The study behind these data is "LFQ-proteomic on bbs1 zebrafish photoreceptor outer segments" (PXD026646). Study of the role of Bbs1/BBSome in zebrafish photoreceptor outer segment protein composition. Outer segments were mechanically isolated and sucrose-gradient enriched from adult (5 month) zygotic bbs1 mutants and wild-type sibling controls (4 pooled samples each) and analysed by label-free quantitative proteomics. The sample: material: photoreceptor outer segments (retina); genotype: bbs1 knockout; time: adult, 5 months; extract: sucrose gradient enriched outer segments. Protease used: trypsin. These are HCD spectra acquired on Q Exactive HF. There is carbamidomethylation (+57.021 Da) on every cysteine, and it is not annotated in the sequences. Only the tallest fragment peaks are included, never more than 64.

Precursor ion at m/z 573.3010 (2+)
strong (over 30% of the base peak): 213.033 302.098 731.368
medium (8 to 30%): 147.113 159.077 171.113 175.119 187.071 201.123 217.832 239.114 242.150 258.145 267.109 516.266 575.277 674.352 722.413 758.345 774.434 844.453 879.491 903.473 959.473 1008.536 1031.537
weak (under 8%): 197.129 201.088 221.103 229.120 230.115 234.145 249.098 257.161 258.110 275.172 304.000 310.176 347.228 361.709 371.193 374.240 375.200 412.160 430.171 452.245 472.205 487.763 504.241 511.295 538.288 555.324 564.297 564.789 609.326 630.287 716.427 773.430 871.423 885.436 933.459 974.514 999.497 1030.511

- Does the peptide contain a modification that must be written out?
  No, nothing to report.

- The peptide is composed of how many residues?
  Residue count: 9.

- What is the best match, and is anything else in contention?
  #1 HEYSLQIQK: 0.99

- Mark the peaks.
  y1 147.113, y2 275.172, y6 716.427, y7 879.491, y8 1008.536, b2 267.109, b3 430.171, b5 630.287, b6 758.345, b7 871.423, b8 999.497, y2-H2O 257.161, y2-NH3 258.145, b2-H2O 249.098, b3-H2O 412.160, a2 239.114, precursor-H2O++ 564.297, precursor-NH3++ 564.789
Probable second peptide in the scan: DADIGVAEAER [z=2] - y1 175.119, b2 187.071, b3 302.098, y3 375.200, b5 472.205, y4 504.241, y5 575.277, y7 731.368, y8 844.453, y9 959.473, y10 1030.511